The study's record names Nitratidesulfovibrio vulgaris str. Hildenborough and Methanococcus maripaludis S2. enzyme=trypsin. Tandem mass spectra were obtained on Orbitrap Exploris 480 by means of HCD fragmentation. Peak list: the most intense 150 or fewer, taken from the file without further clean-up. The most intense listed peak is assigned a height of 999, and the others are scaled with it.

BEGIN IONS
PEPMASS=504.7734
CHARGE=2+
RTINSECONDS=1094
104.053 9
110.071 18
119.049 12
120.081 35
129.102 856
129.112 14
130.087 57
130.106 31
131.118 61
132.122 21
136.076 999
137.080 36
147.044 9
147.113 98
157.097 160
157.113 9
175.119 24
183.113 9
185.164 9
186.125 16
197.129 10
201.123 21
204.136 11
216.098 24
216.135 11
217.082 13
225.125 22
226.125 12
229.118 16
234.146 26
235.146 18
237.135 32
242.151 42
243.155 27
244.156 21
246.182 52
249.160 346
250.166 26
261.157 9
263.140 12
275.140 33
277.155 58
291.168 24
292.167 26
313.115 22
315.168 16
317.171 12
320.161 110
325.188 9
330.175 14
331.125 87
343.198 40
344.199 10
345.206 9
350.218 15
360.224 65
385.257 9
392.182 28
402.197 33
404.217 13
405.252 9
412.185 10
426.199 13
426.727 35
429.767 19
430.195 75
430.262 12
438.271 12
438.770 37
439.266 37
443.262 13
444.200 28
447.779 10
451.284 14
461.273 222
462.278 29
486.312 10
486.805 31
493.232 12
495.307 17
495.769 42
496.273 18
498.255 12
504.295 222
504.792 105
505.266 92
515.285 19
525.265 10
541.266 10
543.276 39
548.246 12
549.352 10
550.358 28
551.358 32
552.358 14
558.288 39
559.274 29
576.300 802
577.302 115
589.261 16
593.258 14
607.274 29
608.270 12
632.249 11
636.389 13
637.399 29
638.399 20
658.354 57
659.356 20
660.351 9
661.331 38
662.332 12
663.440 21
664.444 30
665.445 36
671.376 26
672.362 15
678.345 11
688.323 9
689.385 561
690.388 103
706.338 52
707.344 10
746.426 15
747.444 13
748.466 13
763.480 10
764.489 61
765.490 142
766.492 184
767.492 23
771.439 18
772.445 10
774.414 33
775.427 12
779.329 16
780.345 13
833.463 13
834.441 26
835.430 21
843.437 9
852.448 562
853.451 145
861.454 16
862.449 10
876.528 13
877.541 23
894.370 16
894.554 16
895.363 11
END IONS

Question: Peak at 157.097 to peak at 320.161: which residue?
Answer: The difference is 163.064, which corresponds to tyrosine (Y), residue mass 163.063.

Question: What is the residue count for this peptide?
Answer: The peptide has 9 residues.

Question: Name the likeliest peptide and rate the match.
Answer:
1) GVYIDTNVK (99%)

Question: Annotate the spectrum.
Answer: 129.102 (a2), 130.087 (y1-NH3), 130.106 (a2 iso1), 136.076 (immonium Y), 137.080 (immonium Y iso1), 147.113 (y1), 157.097 (b2), 201.123 (internal-ID-CO), 216.098 (internal-TN), 217.082 (internal-DT), 229.118 (internal-ID), 235.146 (internal-VY-CO), 246.182 (y2), 249.160 (internal-YI-CO), 250.166 (internal-YI-CO iso1), 263.140 (internal-VY), 277.155 (internal-YI), 292.167 (a3), 313.115 (internal-DTN-H2O), 315.168 (internal-TNV), 320.161 (b3), 331.125 (internal-DTN), 343.198 (y3-NH3), 344.199 (y3-NH3 iso1), 360.224 (y3), 392.182 (internal-YID), 426.727 (y7^2+), 430.195 (internal-DTNV), 443.262 (y4-H2O), 461.273 (y4), 462.278 (y4 iso1), 493.232 (internal-YIDT), 495.769 (precursor-H2O^2+), 496.273 (precursor-H2O^2+ iso1), 558.288 (y5-H2O), 559.274 (y5-NH3), 576.300 (y5), 577.302 (y5 iso1), 671.376 (y6-H2O), 672.362 (y6-NH3), 689.385 (y6), 690.388 (y6 iso1), 834.441 (y7-H2O), 852.448 (y7), 853.451 (y7 iso1)

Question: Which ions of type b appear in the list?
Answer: b2 and b3.